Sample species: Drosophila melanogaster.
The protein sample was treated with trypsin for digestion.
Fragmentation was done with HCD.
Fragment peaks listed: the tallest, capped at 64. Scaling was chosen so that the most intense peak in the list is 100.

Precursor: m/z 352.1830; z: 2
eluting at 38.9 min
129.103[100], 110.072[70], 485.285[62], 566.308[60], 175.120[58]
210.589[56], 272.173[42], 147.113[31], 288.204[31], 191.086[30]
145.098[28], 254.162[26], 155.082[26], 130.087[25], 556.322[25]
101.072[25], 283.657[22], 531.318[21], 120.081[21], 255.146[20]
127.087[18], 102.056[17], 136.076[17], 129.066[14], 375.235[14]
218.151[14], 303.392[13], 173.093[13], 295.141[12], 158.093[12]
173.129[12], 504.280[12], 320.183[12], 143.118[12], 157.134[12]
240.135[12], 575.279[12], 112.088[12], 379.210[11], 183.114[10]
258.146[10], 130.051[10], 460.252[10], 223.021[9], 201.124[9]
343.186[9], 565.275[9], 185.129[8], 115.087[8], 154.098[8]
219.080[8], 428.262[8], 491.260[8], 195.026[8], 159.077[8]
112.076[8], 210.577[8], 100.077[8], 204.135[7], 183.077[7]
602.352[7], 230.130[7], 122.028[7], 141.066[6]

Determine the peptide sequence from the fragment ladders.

The precursor ion (m/z 352.1830, charge 2+) has a neutral mass of 702.351 Da.

The y-ion series, read from the C-terminus, with a start of 19.018 (water plus a proton):
y1 175.120: +156.102 = R
y2 272.173: +97.053 = P
y ion 428.262: +156.089 = a gap, perhaps R, or G + V
y ion 485.285: +57.023 = G
y ion 556.322: +71.037 = A
What remains between the final y ion and the whole peptide (MH+)? 147.04 = M(+15.99)

Putting the steps together: M(+15.99)AG[156.089 Da]PR. This is not a full sequence.

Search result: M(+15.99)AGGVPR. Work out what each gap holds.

156.089 Da is GV, whose residues add up to 156.090.
Total: 702.348 Da calculated, 702.351 Da from the precursor.

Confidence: secure, 98%
Peaks accounted for: 175.12: y1, 272.17: y2, 428.26: y4, 485.29: y5, 556.32: y6, 219.08: b2, 158.09: y1-NH3, 254.16: y2-H2O, 255.15: y2-NH3, 155.08: b2-CH4SO, 191.09: a2, 320.18: parent-CH4SO²⁺, 112.09: R-NH3 immonium